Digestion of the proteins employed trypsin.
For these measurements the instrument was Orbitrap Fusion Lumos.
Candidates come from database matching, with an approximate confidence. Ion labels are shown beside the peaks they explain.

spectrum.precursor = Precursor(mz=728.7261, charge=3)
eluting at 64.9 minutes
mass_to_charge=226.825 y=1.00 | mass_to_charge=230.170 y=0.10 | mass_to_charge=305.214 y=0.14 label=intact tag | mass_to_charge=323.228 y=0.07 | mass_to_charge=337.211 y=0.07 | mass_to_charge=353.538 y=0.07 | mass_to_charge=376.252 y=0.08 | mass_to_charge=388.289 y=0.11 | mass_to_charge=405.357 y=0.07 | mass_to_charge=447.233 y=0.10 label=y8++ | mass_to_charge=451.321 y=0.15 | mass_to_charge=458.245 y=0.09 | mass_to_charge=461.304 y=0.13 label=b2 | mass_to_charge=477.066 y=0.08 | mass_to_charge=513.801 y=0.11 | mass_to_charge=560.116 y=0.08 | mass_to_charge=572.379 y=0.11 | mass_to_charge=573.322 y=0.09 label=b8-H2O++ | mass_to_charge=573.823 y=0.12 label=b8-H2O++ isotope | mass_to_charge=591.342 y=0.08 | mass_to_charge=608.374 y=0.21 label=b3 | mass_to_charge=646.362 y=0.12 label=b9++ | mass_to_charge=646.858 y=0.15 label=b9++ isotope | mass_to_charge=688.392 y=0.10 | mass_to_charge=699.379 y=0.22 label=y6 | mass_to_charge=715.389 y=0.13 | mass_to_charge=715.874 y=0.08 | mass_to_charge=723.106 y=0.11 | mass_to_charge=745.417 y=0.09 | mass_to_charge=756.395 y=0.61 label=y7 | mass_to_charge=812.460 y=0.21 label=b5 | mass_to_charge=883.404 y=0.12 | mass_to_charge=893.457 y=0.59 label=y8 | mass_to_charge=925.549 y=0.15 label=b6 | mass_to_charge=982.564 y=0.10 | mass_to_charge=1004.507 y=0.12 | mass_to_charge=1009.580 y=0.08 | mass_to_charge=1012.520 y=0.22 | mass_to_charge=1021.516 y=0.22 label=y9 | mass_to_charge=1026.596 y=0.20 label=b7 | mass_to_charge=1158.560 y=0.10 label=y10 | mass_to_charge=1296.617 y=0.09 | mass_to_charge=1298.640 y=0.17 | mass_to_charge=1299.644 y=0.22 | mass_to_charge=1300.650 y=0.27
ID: (tmtpro)-GVFFGLTHQHGPNELAR
Assignment confidence: near certain
PTMs: a TMTpro tag on the N-terminus
Chemical formula: C93[13C]7H151N27[15N]2O26
Monoisotopic mass: 2183.1561 Da
Error: +0.2 ppm
Share of listed intensity explained: 45%
Bond coverage: 9 of 16
Measured neutral mass: 2183.156 Da
Order taken from the database: G1-V2, F4-G5, P12-R17